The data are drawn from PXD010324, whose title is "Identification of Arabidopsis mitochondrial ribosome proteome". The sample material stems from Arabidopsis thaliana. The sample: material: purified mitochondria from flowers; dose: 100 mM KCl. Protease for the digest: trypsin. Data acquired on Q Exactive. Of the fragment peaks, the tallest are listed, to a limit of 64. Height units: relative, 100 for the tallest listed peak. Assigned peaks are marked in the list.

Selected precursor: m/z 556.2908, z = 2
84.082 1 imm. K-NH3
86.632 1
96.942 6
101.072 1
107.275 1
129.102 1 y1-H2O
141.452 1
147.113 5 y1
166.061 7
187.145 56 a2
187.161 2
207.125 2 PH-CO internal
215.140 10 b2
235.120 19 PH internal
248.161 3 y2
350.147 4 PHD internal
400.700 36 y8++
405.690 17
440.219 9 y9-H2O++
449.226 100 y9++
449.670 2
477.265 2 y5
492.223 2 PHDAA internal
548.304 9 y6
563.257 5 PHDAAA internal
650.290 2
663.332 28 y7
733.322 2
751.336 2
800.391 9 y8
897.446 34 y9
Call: TIPHDAAASTK [99%]
PTMs: none; Chemical formula: C47H78N14O17; Calculated mass: 1110.5669 Da; Error: +0.1 ppm; Residues the ladder does not order: T1-I2, A7-S9